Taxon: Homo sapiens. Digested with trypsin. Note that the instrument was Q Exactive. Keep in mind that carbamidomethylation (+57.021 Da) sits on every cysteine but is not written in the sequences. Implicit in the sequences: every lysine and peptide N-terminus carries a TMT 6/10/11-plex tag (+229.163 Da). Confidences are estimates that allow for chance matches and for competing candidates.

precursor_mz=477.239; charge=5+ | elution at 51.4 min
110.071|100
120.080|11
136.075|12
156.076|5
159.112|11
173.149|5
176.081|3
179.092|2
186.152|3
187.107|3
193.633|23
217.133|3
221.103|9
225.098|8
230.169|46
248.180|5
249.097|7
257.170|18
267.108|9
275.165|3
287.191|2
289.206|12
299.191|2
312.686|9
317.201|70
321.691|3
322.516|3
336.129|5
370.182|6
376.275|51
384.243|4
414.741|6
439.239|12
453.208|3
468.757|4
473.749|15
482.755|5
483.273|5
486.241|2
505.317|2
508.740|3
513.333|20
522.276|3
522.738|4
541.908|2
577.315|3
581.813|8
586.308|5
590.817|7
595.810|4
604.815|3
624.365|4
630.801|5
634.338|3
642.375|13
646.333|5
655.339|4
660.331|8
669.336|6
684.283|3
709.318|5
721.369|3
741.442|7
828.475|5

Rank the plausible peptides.
1. SPYGSRS(ph)PFEHSVEHK - very strong

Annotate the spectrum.
mz,ion
376.275,y1
513.333,y2
257.170,y2++
642.375,y3
321.691,y3++
741.442,y4
828.475,y5
414.741,y5++
483.273,y6++
322.516,y6+++
317.201,b1
577.315,b3
634.338,b4
721.369,b5
439.239,b6++
522.738,b7++
709.318,b10++
624.365,y3-H2O
312.686,y3-H2O++
473.749,b7-H3PO4++
522.276,b8-H3PO4++
595.810,b9-H3PO4++
660.331,b10-H3PO4++
289.206,a1
159.112,int(SV-CO)
187.107,int(SV)
225.098,int(HS)
249.097,int(EH-H2O)
267.108,int(EH)
453.208,int(EHSV)
110.071,imm(H)
120.080,imm(F)
136.075,imm(Y)
230.169,intact tag